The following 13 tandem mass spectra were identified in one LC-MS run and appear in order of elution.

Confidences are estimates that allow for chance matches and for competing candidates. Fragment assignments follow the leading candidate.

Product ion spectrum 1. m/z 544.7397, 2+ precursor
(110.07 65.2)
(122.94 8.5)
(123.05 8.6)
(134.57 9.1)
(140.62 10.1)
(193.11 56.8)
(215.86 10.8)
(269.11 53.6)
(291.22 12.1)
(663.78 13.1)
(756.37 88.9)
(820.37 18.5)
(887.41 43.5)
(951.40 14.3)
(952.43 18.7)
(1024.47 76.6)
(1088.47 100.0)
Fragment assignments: 820.37 -> y7 | 951.40 -> y8 | 269.11 -> b2 | 756.37 -> y7-CH4SO | 887.41 -> y8-CH4SO | 1088.47 -> precursor | 110.07 -> immonium H
Rank 1: HMGQQQM[Oxidation]GR
How sure: probable

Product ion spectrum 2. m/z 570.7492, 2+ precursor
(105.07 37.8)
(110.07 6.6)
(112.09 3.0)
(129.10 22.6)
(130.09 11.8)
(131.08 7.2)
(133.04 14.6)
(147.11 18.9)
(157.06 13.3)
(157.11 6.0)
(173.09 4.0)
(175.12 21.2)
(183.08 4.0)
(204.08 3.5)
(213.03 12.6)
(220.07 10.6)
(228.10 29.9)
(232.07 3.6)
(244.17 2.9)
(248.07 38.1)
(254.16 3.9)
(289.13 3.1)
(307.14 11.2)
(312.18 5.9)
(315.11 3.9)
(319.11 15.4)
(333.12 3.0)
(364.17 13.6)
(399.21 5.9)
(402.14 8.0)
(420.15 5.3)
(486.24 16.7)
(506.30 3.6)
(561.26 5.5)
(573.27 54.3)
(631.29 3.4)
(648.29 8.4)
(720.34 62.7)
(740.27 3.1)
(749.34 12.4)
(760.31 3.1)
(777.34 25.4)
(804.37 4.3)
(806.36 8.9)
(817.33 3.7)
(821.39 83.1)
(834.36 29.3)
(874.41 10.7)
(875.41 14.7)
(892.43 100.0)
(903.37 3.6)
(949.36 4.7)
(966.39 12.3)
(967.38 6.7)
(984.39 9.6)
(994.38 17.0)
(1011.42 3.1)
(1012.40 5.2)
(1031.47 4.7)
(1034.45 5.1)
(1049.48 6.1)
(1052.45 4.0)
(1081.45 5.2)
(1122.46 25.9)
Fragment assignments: 147.11 -> y1 | 307.14 -> y2 | 364.17 -> y3 | 740.27 -> y6 | 984.39 -> y8 | 254.16 -> b2 | 561.26 -> b4 | 648.29 -> b5 | 777.34 -> b6 | 834.36 -> b7 | 994.38 -> b8 | 129.10 -> y1-H2O | 130.09 -> y1-NH3 | 289.13 -> y2-H2O | 966.39 -> y8-H2O | 760.31 -> b6-NH3 | 817.33 -> b7-NH3 | 749.34 -> a6 | 806.36 -> a7 | 112.09 -> immonium R-NH3 | 133.04 -> immonium C(cam)
Rank 1: RPFC[Carbamidomethyl]SEGC[Carbamidomethyl]K
How sure: confident

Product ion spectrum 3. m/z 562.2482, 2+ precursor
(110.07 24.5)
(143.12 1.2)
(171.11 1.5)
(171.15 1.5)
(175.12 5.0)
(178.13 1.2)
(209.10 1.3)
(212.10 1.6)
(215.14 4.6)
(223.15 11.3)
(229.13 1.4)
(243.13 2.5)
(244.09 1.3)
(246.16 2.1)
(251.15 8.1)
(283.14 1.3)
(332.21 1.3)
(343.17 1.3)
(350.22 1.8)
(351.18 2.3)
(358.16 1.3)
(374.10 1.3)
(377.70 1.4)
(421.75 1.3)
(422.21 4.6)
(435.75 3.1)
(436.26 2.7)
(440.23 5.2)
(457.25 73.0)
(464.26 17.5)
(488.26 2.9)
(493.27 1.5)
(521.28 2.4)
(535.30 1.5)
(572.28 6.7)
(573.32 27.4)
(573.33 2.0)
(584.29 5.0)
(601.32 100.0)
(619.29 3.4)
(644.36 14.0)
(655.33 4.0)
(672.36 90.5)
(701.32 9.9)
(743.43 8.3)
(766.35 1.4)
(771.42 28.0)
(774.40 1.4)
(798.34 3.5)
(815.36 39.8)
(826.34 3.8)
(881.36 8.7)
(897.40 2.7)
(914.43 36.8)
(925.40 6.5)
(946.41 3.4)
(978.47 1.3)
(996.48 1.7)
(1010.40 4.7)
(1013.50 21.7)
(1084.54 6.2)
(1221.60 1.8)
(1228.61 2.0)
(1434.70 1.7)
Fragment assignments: 175.12 -> y1 | 246.16 -> y2 | 488.26 -> y4 | 619.29 -> y5 | 881.36 -> y7 | 1010.40 -> y8 | 243.13 -> b2 | 358.16 -> b3 | 229.13 -> y2-NH3 | 946.41 -> y8-CH4SO | 215.14 -> a2
Rank 1: IEDM[Oxidation]MNQAR
How sure: probable
Other contenders: IEDMM[Oxidation]NQAR [unlikely]

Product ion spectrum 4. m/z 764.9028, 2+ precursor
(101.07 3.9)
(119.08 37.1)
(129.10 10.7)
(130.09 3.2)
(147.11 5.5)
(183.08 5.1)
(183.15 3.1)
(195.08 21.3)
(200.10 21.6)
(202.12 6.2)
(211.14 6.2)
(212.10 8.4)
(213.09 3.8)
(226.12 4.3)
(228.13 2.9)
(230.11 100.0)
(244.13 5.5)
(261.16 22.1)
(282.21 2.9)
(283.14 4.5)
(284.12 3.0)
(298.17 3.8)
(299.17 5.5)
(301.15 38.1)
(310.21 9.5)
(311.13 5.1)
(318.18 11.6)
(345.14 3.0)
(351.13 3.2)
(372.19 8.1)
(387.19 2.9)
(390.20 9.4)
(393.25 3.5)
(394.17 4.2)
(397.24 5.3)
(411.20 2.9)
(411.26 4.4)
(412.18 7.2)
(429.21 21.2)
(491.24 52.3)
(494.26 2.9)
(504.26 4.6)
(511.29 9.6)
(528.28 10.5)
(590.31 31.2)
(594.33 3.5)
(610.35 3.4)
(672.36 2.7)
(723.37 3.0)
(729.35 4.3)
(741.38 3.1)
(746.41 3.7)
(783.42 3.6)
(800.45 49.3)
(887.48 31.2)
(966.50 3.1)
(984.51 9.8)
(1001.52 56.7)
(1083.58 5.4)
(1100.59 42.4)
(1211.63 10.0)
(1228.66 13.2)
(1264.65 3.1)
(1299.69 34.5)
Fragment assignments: 147.11 -> y1 | 261.16 -> y2 | 390.20 -> y3 | 491.24 -> y4 | 590.31 -> y5 | 800.45 -> y7 | 887.48 -> y8 | 1001.52 -> y9 | 1100.59 -> y10 | 1228.66 -> y11 | 1299.69 -> y12 | 230.11 -> b2 | 301.15 -> b3 | 429.21 -> b4 | 528.28 -> b5 | 729.35 -> b7 | 129.10 -> y1-H2O | 130.09 -> y1-NH3 | 244.13 -> y2-NH3 | 372.19 -> y3-H2O | 783.42 -> y7-NH3 | 984.51 -> y9-NH3 | 1083.58 -> y10-NH3 | 1211.63 -> y11-NH3 | 212.10 -> b2-H2O | 213.09 -> b2-NH3 | 283.14 -> b3-H2O | 284.12 -> b3-NH3 | 411.20 -> b4-H2O | 412.18 -> b4-NH3 | 202.12 -> a2 | 183.15 -> internal PI-CO | 200.10 -> internal QA | 211.14 -> internal PI | 228.13 -> internal QV | 298.17 -> internal SPI | 299.17 -> internal AQV | 310.21 -> internal PIV | 345.14 -> internal TEN | 397.24 -> internal SPIV | 411.26 -> internal PIVT | 101.07 -> immonium Q
Rank 1: TQAQVNSPIVTENK
How sure: confident

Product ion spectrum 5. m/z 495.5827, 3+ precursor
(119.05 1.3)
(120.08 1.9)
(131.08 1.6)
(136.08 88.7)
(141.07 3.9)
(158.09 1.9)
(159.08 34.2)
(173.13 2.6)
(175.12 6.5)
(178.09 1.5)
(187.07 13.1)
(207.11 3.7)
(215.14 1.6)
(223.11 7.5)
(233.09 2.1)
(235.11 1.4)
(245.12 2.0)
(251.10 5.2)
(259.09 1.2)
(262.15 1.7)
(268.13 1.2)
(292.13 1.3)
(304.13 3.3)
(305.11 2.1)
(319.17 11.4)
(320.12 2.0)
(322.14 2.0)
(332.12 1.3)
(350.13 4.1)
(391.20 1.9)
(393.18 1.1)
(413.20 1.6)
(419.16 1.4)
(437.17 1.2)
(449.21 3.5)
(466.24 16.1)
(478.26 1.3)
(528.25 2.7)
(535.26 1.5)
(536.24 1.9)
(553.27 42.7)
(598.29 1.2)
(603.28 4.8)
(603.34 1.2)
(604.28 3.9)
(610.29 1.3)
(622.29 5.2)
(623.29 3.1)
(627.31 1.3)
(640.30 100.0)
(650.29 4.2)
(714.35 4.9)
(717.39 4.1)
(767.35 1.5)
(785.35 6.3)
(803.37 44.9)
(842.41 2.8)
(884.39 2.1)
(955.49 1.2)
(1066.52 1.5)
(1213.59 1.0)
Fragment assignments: 175.12 -> y1 | 391.20 -> y3 | 528.25 -> y4 | 627.31 -> y5 | 714.35 -> y6 | 842.41 -> y7 | 955.49 -> y8 | 478.26 -> y8++ | 1213.59 -> y10 | 159.08 -> b2 | 158.09 -> y1-NH3 | 610.29 -> y5-NH3 | 413.20 -> y7-NH3++ | 1066.52 -> y9-H2O | 598.29 -> y10-H2O++ | 141.07 -> b2-H2O | 131.08 -> a2
Rank 1: ASLEELQSVHSER
How sure: probable

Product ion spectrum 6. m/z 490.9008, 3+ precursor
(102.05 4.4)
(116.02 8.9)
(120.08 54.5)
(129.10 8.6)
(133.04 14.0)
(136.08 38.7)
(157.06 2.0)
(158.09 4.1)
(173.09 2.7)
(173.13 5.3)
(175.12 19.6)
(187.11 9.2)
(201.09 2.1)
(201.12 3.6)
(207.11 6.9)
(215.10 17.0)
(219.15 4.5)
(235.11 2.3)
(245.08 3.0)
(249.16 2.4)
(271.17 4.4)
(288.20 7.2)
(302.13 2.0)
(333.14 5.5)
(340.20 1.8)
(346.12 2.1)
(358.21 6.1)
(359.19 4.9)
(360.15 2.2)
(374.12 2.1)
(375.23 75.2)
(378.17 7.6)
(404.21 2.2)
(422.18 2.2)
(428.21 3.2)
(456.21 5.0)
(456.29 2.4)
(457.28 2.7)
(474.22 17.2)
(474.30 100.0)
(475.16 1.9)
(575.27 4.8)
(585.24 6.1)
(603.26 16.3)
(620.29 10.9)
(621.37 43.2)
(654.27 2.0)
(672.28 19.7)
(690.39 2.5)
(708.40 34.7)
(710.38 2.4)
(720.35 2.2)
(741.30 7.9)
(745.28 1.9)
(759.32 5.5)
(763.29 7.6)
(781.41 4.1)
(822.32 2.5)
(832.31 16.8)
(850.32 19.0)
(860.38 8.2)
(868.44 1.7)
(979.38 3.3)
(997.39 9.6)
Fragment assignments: 175.12 -> y1 | 288.20 -> y2 | 375.23 -> y3 | 474.30 -> y4 | 621.37 -> y5 | 708.40 -> y6 | 868.44 -> y7 | 359.19 -> b3 | 474.22 -> b4 | 603.26 -> b5 | 302.13 -> b5++ | 763.29 -> b6 | 850.32 -> b7 | 997.39 -> b8 | 158.09 -> y1-NH3 | 271.17 -> y2-NH3 | 358.21 -> y3-NH3 | 456.29 -> y4-H2O | 457.28 -> y4-NH3 | 690.39 -> y6-H2O | 456.21 -> b4-H2O | 745.28 -> b6-H2O | 832.31 -> b7-H2O | 979.38 -> b8-H2O | 575.27 -> a5 | 822.32 -> a7 | 173.13 -> internal SL-CO | 187.11 -> internal VS | 201.12 -> internal SL | 207.11 -> internal SF-CO | 235.11 -> internal SF | 245.08 -> internal ED | 346.12 -> internal TED | 374.12 -> internal EDE | 102.05 -> immonium E | 120.08 -> immonium F | 133.04 -> immonium C(cam)
Rank 1: KTEDEC[Carbamidomethyl]SFVSLR
How sure: confident

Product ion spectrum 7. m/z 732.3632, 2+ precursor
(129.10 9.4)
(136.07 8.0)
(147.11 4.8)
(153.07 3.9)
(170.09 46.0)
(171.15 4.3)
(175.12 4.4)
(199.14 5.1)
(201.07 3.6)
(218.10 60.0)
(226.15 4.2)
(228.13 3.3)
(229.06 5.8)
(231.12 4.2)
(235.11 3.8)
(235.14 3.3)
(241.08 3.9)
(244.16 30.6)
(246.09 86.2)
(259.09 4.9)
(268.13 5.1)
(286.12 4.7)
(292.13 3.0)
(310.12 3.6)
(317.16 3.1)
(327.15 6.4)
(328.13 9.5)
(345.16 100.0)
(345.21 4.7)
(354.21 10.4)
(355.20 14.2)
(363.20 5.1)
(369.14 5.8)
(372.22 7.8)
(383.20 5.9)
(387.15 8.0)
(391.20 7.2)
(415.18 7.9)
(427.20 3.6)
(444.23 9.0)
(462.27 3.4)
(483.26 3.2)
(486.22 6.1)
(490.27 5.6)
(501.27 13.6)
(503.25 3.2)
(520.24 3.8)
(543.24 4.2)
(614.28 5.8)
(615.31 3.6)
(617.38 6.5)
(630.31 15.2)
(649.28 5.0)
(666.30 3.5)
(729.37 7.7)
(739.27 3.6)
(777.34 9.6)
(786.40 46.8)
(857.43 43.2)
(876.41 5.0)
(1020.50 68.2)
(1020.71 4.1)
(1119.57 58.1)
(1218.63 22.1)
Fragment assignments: 147.11 -> y1 | 244.16 -> y2 | 372.22 -> y3 | 501.27 -> y4 | 630.31 -> y5 | 729.37 -> y6 | 786.40 -> y7 | 857.43 -> y8 | 1020.50 -> y9 | 1119.57 -> y10 | 1218.63 -> y11 | 246.09 -> b2 | 345.16 -> b3 | 444.23 -> b4 | 129.10 -> y1-H2O | 226.15 -> y2-H2O | 354.21 -> y3-H2O | 355.20 -> y3-NH3 | 483.26 -> y4-H2O | 229.06 -> b2-NH3 | 327.15 -> b3-H2O | 328.13 -> b3-NH3 | 427.20 -> b4-NH3 | 218.10 -> a2 | 317.16 -> a3 | 171.15 -> internal VV-CO | 199.14 -> internal VV | 228.13 -> internal AGV | 231.12 -> internal MV | 235.11 -> internal YA | 241.08 -> internal EE-H2O | 259.09 -> internal EE | 292.13 -> internal YAG | 369.14 -> internal EEQ-H2O | 387.15 -> internal EEQ | 391.20 -> internal VYAG | 415.18 -> internal GVEE | 486.22 -> internal VEEQ | 136.07 -> immonium Y
Rank 1: NMVVYAGVEEQPK
How sure: confident

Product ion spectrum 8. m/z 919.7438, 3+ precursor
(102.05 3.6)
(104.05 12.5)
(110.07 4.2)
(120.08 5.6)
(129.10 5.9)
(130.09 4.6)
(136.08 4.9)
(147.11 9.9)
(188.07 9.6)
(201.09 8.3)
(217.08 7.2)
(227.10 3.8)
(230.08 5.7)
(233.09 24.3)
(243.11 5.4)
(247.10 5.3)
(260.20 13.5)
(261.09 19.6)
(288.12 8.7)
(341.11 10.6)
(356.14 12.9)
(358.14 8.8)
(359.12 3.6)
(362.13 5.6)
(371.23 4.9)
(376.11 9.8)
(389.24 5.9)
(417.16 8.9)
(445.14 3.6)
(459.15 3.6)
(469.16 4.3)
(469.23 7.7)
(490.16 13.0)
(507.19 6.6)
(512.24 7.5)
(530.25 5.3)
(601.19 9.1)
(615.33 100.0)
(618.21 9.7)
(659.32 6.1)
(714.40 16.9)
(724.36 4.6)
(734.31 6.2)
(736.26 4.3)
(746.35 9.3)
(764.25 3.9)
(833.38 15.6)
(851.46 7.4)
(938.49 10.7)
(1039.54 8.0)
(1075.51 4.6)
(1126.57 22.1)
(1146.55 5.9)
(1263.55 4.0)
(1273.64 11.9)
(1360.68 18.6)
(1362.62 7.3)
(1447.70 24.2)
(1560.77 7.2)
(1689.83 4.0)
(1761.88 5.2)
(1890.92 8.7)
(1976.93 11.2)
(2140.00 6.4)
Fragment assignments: 147.11 -> y1 | 260.20 -> y2 | 389.24 -> y3 | 615.33 -> y5 | 714.40 -> y6 | 851.46 -> y7 | 938.49 -> y8 | 1039.54 -> y9 | 1126.57 -> y10 | 1273.64 -> y11 | 1360.68 -> y12 | 1447.70 -> y13 | 724.36 -> y13++ | 1560.77 -> y14 | 1689.83 -> y15 | 1976.93 -> y18 | 2140.00 -> y19 | 261.09 -> b2 | 376.11 -> b3 | 490.16 -> b4 | 618.21 -> b5 | 129.10 -> y1-H2O | 130.09 -> y1-NH3 | 371.23 -> y3-H2O | 601.19 -> b5-NH3 | 764.25 -> b6-NH3 | 233.09 -> a2 | 201.09 -> internal EA | 217.08 -> internal SE | 227.10 -> internal PE | 230.08 -> internal DN | 243.11 -> internal NQ | 288.12 -> internal SEA | 341.11 -> internal EDN-H2O | 356.14 -> internal PEE | 358.14 -> internal DNQ | 359.12 -> internal EDN | 417.16 -> internal SEAE | 469.23 -> internal PEEL | 102.05 -> immonium E | 104.05 -> immonium M | 110.07 -> immonium H | 120.08 -> immonium F | 136.08 -> immonium Y
Rank 1: MEDNQYSEAELSSFSTSHVPEELK
How sure: confident

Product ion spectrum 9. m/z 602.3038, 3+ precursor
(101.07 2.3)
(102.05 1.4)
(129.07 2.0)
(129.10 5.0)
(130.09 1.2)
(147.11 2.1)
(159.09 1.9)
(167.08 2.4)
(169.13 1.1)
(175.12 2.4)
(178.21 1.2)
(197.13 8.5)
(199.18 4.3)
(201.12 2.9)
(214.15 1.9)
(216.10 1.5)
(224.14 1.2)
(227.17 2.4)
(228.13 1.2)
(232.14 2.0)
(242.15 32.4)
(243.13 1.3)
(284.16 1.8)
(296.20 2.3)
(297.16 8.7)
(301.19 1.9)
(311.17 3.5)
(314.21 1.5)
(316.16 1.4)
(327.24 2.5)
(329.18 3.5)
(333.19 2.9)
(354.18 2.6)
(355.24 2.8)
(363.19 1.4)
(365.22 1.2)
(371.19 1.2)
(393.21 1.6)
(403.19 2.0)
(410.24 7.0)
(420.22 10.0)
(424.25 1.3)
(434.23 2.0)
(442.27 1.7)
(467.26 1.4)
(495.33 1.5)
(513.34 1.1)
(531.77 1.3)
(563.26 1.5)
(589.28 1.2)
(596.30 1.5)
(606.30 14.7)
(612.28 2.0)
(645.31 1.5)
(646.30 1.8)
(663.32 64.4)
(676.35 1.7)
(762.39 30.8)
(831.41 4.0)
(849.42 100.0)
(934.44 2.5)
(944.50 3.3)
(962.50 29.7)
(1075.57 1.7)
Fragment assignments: 147.11 -> y1 | 363.19 -> y3 | 434.23 -> y4 | 563.26 -> y5 | 676.35 -> y6 | 403.19 -> y7++ | 934.44 -> y8 | 531.77 -> y9++ | 129.10 -> y1-H2O | 130.09 -> y1-NH3 | 612.28 -> b5-H2O | 101.07 -> a1 | 596.30 -> precursor-H2O+++ | 102.05 -> immonium E
Rank 1: QMLEQLKEEIEASEK
How sure: probable

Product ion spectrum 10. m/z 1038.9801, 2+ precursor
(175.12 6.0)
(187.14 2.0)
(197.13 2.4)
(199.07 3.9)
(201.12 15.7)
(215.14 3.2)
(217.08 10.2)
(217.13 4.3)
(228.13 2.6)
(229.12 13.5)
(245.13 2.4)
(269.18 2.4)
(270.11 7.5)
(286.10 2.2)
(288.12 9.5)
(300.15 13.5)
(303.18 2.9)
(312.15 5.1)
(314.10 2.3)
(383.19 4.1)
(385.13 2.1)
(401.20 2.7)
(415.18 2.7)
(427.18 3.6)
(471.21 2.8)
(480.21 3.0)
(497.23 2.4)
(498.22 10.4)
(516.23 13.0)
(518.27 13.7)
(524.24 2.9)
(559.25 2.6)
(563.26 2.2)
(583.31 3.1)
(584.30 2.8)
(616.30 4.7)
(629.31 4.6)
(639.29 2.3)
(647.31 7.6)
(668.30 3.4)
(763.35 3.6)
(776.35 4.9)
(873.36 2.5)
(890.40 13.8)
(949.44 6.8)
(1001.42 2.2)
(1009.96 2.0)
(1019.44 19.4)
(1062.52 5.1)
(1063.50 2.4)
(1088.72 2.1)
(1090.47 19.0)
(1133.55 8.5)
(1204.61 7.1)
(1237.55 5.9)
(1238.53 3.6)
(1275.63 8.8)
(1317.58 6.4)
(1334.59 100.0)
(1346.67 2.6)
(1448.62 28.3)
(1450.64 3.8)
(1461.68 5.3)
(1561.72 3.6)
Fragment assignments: 175.12 -> y1 | 303.18 -> y2 | 518.27 -> y4 | 647.31 -> y5 | 776.35 -> y6 | 890.40 -> y7 | 1019.44 -> y8 | 1090.47 -> y9 | 1237.55 -> y10 | 1334.59 -> y11 | 1448.62 -> y12 | 1561.72 -> y13 | 229.12 -> b2 | 300.15 -> b3 | 415.18 -> b4 | 516.23 -> b5 | 629.31 -> b6 | 873.36 -> y7-NH3 | 1001.42 -> y8-H2O | 1317.58 -> y11-NH3 | 498.22 -> b5-H2O | 201.12 -> a2 | 187.14 -> internal TL-CO | 197.13 -> internal TL-H2O | 199.07 -> internal DT-H2O | 215.14 -> internal TL | 217.08 -> internal DT | 228.13 -> internal LN | 270.11 -> internal ADT-H2O | 288.12 -> internal ADT | 401.20 -> internal LADT | 559.25 -> internal PFAEN
Rank 1: DLADTLNPFAENEESQQR
How sure: confident

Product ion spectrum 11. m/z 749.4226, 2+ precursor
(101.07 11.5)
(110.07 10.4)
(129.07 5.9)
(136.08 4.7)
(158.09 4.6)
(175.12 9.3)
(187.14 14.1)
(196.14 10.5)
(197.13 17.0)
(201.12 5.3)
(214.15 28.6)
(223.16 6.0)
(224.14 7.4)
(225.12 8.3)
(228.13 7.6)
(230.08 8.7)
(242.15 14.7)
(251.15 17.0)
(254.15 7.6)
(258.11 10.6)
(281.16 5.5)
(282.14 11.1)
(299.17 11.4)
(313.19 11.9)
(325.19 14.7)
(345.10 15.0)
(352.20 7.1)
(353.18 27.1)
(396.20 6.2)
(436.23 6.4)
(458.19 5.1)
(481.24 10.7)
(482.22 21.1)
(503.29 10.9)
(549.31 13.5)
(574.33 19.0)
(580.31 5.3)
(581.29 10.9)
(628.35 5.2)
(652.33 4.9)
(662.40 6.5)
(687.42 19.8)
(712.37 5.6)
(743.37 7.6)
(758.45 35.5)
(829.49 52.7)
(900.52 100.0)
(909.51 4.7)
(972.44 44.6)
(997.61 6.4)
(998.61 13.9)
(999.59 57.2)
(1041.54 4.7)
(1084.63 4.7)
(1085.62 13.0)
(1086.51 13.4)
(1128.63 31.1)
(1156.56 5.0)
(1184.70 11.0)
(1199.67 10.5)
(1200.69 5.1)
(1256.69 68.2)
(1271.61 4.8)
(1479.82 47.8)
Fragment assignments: 175.12 -> y1 | 503.29 -> y4 | 574.33 -> y5 | 687.42 -> y6 | 758.45 -> y7 | 829.49 -> y8 | 900.52 -> y9 | 999.59 -> y10 | 1128.63 -> y11 | 1199.67 -> y12 | 1256.69 -> y13 | 242.15 -> b2 | 299.17 -> b3 | 158.09 -> y1-NH3 | 224.14 -> b2-H2O | 225.12 -> b2-NH3 | 281.16 -> b3-H2O | 282.14 -> b3-NH3 | 352.20 -> b4-H2O | 353.18 -> b4-NH3 | 481.24 -> b5-H2O | 482.22 -> b5-NH3 | 580.31 -> b6-H2O | 581.29 -> b6-NH3 | 652.33 -> b7-NH3 | 101.07 -> a1 | 214.15 -> a2 | 129.07 -> internal GA | 201.12 -> internal SL | 258.11 -> internal GAE | 313.19 -> internal VAAA
Rank 1: QLGAEVAAALASLQR
How sure: confident

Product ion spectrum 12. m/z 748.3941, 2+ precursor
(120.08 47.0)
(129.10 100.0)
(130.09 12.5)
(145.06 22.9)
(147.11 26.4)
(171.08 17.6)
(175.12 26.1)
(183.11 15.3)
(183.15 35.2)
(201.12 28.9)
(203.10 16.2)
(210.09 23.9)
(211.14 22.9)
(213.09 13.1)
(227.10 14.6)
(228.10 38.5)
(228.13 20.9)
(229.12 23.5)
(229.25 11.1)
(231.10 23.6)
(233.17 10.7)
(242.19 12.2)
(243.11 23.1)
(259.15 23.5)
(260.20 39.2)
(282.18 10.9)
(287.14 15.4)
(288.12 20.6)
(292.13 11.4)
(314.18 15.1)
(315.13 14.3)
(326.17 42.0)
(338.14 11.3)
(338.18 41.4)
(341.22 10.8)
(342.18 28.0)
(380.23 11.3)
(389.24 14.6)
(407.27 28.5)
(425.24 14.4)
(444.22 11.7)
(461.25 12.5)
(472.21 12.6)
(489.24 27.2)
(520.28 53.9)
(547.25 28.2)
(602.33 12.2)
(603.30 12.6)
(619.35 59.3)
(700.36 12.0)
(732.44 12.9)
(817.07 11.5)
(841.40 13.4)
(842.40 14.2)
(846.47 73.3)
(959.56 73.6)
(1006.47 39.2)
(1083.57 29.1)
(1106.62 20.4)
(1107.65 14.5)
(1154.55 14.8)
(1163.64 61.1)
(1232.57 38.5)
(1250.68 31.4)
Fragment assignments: 147.11 -> y1 | 260.20 -> y2 | 389.24 -> y3 | 520.28 -> y4 | 619.35 -> y5 | 732.44 -> y6 | 846.47 -> y7 | 959.56 -> y8 | 1106.62 -> y9 | 1163.64 -> y10 | 1250.68 -> y11 | 145.06 -> b2 | 129.10 -> y1-H2O | 130.09 -> y1-NH3 | 242.19 -> y2-H2O | 602.33 -> y5-NH3 | 228.10 -> b3-H2O | 315.13 -> b4-H2O | 292.13 -> internal SGF | 341.22 -> internal LNI | 120.08 -> immonium F
Rank 1: GSTSGFLNIVMELK
How sure: confident

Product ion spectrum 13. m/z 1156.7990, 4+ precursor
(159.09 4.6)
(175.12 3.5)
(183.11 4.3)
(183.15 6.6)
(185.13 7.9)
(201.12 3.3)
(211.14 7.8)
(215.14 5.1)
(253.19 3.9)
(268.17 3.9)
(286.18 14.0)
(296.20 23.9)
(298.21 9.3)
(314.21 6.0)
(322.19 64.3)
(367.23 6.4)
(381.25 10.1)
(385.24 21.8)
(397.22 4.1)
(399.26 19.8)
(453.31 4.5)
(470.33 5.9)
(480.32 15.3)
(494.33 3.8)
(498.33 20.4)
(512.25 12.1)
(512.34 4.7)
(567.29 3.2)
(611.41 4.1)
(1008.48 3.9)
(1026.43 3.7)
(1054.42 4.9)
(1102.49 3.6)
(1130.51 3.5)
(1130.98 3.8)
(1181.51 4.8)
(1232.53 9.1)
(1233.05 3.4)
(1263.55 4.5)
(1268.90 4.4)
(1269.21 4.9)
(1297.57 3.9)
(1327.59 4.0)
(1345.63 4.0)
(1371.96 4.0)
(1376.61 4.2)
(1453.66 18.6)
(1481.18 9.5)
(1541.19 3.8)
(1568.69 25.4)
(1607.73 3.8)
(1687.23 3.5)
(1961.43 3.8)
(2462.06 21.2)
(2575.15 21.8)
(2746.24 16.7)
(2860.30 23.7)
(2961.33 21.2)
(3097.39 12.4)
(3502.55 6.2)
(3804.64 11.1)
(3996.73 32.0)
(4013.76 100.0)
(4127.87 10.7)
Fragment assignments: 175.12 -> y1 | 322.19 -> y2 | 1008.48 -> y8 | 1297.57 -> y10 | 1453.66 -> y11 | 1568.69 -> y12 | 2462.06 -> y20 | 2575.15 -> y21 | 3097.39 -> y26 | 4013.76 -> y33 | 201.12 -> b2 | 314.21 -> b3 | 385.24 -> b4 | 498.33 -> b5 | 611.41 -> b6 | 3996.73 -> y33-NH3 | 183.11 -> b2-H2O | 296.20 -> b3-H2O | 367.23 -> b4-H2O | 480.32 -> b5-H2O | 470.33 -> a5 | 183.15 -> internal IP-CO | 185.13 -> internal LA | 211.14 -> internal IP | 215.14 -> internal TL | 268.17 -> internal TLA-H2O | 286.18 -> internal TLA | 298.21 -> internal LAL | 397.22 -> internal PLW | 399.26 -> internal TLAL | 512.25 -> internal PLWD | 159.09 -> immonium W
Rank 1: VTLALIPLWDMC[Carbamidomethyl]NHTNGLITTGYNLEDDRC[Carbamidomethyl]EC[Carbamidomethyl]VALQDFR
How sure: probable

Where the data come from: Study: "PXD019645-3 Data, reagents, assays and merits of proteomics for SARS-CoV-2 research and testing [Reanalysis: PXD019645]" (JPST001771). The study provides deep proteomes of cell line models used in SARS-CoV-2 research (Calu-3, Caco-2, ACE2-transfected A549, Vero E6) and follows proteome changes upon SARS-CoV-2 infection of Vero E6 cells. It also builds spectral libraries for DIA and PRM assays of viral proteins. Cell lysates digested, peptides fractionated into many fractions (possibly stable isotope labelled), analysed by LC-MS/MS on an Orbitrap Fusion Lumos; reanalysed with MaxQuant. Sample details: material: cells. The proteins were cleaved with trypsin. The instrument in this experiment was Orbitrap Fusion Lumos.